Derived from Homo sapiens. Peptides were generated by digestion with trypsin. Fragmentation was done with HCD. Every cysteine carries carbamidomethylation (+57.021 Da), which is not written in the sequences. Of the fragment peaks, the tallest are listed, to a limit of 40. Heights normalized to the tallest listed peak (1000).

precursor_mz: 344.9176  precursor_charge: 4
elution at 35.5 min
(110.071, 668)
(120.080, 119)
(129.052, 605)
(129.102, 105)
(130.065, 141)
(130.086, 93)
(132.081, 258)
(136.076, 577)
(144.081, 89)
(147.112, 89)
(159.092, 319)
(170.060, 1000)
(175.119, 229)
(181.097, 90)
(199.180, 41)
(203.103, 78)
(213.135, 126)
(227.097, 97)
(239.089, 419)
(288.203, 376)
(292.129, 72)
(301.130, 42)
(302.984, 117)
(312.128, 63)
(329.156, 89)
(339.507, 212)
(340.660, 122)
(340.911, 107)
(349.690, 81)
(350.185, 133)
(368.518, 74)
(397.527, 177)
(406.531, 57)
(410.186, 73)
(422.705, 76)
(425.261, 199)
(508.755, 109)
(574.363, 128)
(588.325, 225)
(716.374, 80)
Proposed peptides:
#1 WSSHYQYHLR | secure
Modifications: none; Chemical formula: C64H85N19O16; Calculated mass: 1375.6422 Da; Precursor mass error: -0.6 ppm; Matched intensity: 49%; Bond coverage: 7 of 9; From protein: Zinc finger protein 628 (ZNF628, Q5EBL2); Precursor neutral mass: 1375.641 Da; Residues the ladder does not order: H4-Q6
Matched peaks: 110.071 (H immonium), 136.076 (Y immonium), 159.092 (W immonium), 175.119 (y1), 213.135 (y3++), 288.203 (y2), 292.129 (internal-YQ), 301.130 (internal-HY), 312.128 (internal-SSH), 339.507 (y7+++), 340.660 (parent-NH3++++), 340.911 (parent-NH3++++ iso1), 350.185 (y5-NH3++), 368.518 (y8+++), 397.527 (y9+++), 425.261 (y3), 508.755 (y7++), 588.325 (y4)